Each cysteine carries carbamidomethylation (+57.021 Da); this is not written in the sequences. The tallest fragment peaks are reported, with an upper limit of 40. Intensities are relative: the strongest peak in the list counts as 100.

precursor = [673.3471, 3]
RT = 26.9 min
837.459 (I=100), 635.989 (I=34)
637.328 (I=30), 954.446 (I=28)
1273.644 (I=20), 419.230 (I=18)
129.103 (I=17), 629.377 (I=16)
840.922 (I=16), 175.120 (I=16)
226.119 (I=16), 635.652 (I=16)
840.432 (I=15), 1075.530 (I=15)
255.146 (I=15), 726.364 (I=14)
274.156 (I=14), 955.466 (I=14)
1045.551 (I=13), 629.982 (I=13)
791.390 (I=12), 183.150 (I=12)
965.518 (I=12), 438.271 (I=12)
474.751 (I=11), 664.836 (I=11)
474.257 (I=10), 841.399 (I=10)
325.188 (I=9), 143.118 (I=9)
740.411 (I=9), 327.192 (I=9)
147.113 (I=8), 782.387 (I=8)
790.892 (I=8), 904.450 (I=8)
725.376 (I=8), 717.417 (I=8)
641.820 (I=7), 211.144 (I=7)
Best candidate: LPQVEGTGGDVQPSHELVR
Conf.: confident
PTMs: none
Formula: C86H140N26O30
Explained intensity: 62%
Bond coverage: 12 of 18
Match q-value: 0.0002
Measured neutral mass: 2017.019 Da
Annotated peaks:
y1 175.120
a2 183.150
b2 211.144
PQ internal 226.119
PQV internal 325.188
y5++ 327.192
y7++ 419.230
b4 438.271
y8-H2O++ 474.257
y8-NH3++ 474.751
y18+++ 635.652
y18+++ M+1 635.989
b7 725.376
y14++ 726.364
y6 740.411
y15-NH3++ 782.387
y15++ 790.892
y15++ M+1 791.390
y7 837.459
y16++ 840.432
y17++ 904.450
b10 954.446
y8 965.518

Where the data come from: Digestion: trypsin. The peptide ions were fragmented by HCD; the mass spectrometer was LTQ Orbitrap Elite.